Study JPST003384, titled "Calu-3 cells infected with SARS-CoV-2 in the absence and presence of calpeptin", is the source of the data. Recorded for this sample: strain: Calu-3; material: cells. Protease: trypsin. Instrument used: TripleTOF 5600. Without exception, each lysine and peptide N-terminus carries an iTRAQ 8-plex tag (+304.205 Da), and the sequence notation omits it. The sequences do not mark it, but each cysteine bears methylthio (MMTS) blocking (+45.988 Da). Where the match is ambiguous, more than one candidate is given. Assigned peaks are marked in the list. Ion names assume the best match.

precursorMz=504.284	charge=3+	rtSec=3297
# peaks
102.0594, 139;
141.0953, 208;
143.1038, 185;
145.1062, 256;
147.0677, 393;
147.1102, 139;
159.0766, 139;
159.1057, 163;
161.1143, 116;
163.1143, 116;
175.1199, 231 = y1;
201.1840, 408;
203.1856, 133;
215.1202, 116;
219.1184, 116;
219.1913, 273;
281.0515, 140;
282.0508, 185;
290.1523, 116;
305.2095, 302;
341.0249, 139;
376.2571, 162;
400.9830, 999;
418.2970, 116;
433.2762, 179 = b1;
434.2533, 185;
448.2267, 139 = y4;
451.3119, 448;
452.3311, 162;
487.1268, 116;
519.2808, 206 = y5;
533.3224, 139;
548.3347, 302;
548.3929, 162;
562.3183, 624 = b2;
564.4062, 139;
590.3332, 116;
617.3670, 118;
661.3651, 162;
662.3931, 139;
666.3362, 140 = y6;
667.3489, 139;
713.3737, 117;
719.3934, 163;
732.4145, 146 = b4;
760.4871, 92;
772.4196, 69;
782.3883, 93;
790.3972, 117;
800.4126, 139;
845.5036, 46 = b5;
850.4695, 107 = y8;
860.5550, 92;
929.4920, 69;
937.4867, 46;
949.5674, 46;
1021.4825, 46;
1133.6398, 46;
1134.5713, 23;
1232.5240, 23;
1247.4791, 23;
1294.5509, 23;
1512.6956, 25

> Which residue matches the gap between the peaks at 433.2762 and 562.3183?
The gap comes to 129.0421. The residue that fits is glutamate (E), residue mass 129.0426.

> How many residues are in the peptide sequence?
A total of 11 residues.

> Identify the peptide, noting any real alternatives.
  QEVALFAAAMR (firm, 99%)

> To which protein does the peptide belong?
Acetoacetyl-CoA synthetase (AACS, Q86V21), residues 136 to 146.